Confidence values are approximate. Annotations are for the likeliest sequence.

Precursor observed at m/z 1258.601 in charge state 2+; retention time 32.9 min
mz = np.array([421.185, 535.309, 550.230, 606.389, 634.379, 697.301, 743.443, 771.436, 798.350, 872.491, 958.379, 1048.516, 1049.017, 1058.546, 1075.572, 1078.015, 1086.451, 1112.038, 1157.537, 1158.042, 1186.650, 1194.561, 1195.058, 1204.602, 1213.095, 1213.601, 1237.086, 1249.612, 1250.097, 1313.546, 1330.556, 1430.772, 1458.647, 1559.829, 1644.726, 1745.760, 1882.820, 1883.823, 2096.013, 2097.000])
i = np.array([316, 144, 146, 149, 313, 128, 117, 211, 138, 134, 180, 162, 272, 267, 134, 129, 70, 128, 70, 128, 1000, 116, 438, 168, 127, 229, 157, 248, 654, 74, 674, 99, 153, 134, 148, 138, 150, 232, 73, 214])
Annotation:
421.185  y4
550.230  y5
697.301  y6
798.350  y7
958.379  y8
1086.451  y9
1330.556  y11
1458.647  y12
1644.726  y14
1745.760  y15
1882.820  y16
1112.038  y19^2
535.309  b4
634.379  b5
771.436  b6
872.491  b7
1058.546  b9
1186.650  b10
1430.772  b12
2096.013  b17
1048.516  b17^2
1313.546  y11-NH3
743.443  a6
1249.612  parent-H2O^2
1250.097  parent-NH3^2
1049.017  b17^2 13C
1883.823  y16 13C
Sequence: RHQLVHTGEKPFQC(cam)TFEGC(cam)GK
Est. probability: 0.99
Cleavages seen: 13 of 20
Order taken from the database: R1-H2, Q3-L4, G8-E9, P11-F12, G18-K21

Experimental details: The material is from Homo sapiens. The sample: strain: U2OS; treatment: untreated; time: 0 h; extract: His10-SUMO-2 conjugate purification (denaturing). The enzyme used for digestion was trypsin. Precursors were fragmented using HCD.